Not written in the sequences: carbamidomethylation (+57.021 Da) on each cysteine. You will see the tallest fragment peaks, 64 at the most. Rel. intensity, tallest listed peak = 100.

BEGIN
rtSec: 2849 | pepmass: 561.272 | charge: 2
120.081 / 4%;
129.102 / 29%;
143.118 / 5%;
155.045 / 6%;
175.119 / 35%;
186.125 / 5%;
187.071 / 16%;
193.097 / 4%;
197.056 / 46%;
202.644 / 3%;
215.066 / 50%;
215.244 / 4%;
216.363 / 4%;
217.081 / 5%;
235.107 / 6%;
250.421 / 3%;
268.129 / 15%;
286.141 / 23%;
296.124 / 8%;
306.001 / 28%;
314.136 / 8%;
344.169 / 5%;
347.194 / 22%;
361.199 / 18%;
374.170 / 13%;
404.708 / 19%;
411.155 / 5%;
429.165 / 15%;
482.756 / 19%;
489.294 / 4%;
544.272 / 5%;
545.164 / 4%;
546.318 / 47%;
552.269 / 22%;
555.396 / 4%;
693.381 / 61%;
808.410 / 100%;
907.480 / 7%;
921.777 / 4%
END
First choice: (ac)-DGVDFGKWR
Match confidence: 85%
Also possible: none
Chemical formula: C51H72N14O15
Monoisotopic mass: 1120.5302 Da
Explained intensity: 79%
Cleavages seen: 8 of 8
Protein's organism: Homo sapiens
Neutral mass: 1120.529 Da
Assigned peaks: y1 = 175.119, y2 = 361.199, y3 = 489.294, y4 = 546.318, y5 = 693.381, y5^2 = 347.194, y6 = 808.410, y6^2 = 404.708, y7 = 907.480, y8^2 = 482.756, b2 = 215.066, b3 = 314.136, b4 = 429.165, y2-NH3 = 344.169, b2-H2O = 197.056, b3-H2O = 296.124, b4-H2O = 411.155, a2 = 187.071, a3 = 286.141, precursor-H2O^2 = 552.269, int. GK = 186.125, Imm-F = 120.081

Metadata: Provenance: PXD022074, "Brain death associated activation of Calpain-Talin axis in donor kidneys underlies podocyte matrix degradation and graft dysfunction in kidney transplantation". In terms of species, the sample is from Homo sapiens. Sample conditions: run type: fraction series; material: kidney cortex biopsy, pooled; fraction: gel slice 15. Cleavage enzyme: trypsin. For these measurements the instrument was Q Exactive HF.